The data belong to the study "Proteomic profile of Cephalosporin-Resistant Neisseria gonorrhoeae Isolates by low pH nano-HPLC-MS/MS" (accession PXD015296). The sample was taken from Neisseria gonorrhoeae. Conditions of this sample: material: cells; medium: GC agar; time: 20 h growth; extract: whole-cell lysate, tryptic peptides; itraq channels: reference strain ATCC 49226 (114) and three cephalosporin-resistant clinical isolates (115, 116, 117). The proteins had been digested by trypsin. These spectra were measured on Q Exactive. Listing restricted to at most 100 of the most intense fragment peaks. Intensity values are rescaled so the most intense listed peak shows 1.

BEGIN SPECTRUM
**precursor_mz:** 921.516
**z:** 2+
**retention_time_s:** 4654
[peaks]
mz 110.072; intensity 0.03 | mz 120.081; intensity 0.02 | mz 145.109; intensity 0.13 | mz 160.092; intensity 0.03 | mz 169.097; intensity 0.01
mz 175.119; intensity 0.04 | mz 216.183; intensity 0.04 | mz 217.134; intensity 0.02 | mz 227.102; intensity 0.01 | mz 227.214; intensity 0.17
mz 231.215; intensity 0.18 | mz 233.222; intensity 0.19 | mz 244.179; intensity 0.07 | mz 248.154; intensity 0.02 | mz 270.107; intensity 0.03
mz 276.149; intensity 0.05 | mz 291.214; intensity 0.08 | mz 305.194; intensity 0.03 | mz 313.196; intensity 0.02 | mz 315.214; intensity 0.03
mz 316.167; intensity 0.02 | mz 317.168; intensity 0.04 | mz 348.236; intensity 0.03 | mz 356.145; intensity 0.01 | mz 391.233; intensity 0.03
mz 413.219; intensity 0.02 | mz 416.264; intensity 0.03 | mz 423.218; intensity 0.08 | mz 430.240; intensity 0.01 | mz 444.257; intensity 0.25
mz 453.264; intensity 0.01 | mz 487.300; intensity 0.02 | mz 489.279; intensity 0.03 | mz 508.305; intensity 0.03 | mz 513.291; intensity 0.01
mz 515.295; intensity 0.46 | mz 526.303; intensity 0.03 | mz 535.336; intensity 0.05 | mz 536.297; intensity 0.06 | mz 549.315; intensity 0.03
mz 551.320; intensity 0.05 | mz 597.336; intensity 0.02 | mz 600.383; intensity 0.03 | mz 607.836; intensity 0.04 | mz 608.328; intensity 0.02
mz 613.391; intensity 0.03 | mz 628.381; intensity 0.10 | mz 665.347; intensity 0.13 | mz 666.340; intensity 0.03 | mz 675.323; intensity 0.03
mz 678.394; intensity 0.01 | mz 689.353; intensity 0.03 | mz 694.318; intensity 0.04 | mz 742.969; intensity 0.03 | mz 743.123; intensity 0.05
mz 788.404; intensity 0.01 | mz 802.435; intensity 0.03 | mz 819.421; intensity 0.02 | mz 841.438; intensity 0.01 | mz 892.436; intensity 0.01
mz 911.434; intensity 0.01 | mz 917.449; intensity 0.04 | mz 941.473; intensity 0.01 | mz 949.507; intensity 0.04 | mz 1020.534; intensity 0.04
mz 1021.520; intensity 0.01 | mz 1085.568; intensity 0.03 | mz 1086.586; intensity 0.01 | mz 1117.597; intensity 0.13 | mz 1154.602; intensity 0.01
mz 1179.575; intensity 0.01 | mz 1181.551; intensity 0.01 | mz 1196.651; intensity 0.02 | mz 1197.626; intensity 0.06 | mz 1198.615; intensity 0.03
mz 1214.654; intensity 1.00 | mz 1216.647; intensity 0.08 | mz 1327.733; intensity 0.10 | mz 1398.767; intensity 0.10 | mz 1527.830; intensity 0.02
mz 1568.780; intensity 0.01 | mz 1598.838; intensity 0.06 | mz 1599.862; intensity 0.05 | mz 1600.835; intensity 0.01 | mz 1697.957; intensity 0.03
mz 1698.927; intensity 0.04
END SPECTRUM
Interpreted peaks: [(120.08, "immonium F"), (145.11, "intact tag"), (169.10, "int. PA"), (175.12, "y1"), (216.18, "a1"), (244.18, "b1"), (315.21, "b2"), (316.17, "int. PAF"), (413.22, "int. PPAF"), (416.26, "a3"), (444.26, "b3"), (487.30, "a4"), (489.28, "y4"), (515.30, "b4"), (526.30, "int. PPAFL"), (597.34, "int. PPAFLA"), (600.38, "a5"), (607.84, "y11 2+"), (628.38, "b5"), (689.35, "y6"), (802.44, "y7"), (949.51, "y8"), (1020.53, "y9"), (1117.60, "y10"), (1196.65, "y11-H2O"), (1197.63, "y11-NH3"), (1214.65, "y11"), (1327.73, "y12"), (1398.77, "y13"), (1527.83, "y14"), (1598.84, "y15")]
Peptide call: [+144.1021]-VAEALPPAFLAENTVR, near certain, 99%
Calculated mass: 1841.0169 Da; Bond coverage: 12 of 15; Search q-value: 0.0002; Species: Neisseria gonorrhoeae; Precursor neutral mass: 1841.017 Da; Order not fixed by the main ion series: A11-E12, N13-V15